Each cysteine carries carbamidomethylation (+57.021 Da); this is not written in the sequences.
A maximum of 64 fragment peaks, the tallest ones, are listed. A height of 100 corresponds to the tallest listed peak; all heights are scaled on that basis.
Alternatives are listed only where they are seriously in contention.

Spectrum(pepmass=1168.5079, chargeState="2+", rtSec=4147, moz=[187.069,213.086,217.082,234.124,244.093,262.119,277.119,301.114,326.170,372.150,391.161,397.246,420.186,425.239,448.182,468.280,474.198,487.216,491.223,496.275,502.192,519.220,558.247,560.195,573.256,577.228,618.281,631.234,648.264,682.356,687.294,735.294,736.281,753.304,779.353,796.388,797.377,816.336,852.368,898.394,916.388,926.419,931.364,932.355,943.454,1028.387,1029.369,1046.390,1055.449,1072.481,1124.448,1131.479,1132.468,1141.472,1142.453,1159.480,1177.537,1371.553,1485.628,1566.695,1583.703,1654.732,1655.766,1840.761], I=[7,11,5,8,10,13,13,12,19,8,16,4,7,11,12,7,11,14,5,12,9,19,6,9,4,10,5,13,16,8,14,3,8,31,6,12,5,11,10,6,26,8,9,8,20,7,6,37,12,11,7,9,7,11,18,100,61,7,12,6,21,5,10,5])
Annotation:
  753.304 y7+
  852.368 y8+ +V
  1177.537 y11+ +PDL
  244.093 b2+ +NE
  487.216 b4+ +KD
  558.247 b5+ +A
  687.294 b6+ +E
  816.336 b7+ +E
  931.364 b8+ +D
  1046.390 b9+ +D
  1159.480 b10+ +I
  1371.553 b12+ +PD
  1583.703 b14+ +LV
  1654.732 b15+ +A
  217.082 y2-H2O+
  735.294 y7-H2O+
  736.281 y7-NH3+
  1028.387 b9-H2O+
  1029.369 b9-NH3+
  1141.472 b10-H2O+
  1142.453 b10-NH3+
  1131.479 a10+
  213.086 internal PD
  234.124 internal NF-CO
  262.119 internal NF
  277.119 internal FE
  301.114 internal GEN
  326.170 internal DIP
  372.150 internal AGEN
  391.161 internal ENF
  425.239 internal PDLV
  448.182 internal GENF
  496.275 internal PDLVA
Candidate sequences:
- NEKDAEEDDIPDLVAGENFES (very strong, 99%)
Formula: C97H146N24O43; Calculated monoisotopic mass: 2334.9976 Da; Error: +1.6 ppm; Intensity explained: 65%; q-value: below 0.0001; Protein: Nascent polypeptide-associated complex subunit beta (SMACR_02877, A0A8S8ZTW5); Location: 133-153; Protein's organism: Sordaria macrospora; Neutral mass: 2335.001 Da; Stretches of unproven order: N1-E2, K3-D4, P11-D12, G16-S21

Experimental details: The sample comes from Sordaria macrospora. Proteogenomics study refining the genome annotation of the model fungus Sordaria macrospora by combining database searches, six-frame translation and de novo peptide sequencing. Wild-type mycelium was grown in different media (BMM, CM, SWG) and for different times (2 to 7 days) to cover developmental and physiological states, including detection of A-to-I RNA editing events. Sample conditions: strain: R19027 (wild type); genotype: wild type; genome: PRJNA391581; material: mycelium; time: 7 days; medium: BMM liquid medium; method: trypsin digestion, pH 8. Protease: trypsin.